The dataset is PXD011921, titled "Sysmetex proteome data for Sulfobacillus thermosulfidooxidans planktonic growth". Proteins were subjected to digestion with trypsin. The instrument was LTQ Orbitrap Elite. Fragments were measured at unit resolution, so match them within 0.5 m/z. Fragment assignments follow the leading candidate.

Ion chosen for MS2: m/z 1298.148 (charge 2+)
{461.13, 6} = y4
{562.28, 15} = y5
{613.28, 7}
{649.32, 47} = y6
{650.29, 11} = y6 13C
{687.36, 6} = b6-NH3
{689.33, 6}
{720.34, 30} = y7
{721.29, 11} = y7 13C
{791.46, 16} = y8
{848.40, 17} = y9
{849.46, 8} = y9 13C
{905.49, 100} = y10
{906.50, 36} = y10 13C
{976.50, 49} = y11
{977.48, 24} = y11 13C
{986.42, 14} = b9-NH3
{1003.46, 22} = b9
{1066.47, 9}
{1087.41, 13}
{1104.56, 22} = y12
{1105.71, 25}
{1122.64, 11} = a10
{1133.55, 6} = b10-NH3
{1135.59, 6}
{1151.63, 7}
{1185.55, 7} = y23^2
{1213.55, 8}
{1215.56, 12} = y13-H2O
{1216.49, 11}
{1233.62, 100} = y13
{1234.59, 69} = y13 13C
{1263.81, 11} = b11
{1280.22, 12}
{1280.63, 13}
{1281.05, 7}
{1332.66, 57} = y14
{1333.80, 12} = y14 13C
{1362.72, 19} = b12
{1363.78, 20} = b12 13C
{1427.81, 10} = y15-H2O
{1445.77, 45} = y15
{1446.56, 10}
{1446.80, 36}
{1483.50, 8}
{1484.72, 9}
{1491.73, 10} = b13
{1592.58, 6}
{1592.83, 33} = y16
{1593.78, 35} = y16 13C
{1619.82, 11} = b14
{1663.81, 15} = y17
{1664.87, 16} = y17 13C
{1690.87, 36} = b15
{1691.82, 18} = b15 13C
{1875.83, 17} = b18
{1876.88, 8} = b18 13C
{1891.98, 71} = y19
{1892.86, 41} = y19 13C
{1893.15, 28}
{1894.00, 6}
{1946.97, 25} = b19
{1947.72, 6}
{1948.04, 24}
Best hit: LLYEANPMAFLVEQAGGAASTGTQR (0.99)
Modified residues: none; Bond coverage: 16 of 24; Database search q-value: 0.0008; Neutral mass: 2594.281 Da; Residues the ladder does not order: Y3-N6, P7-M8, G22-R25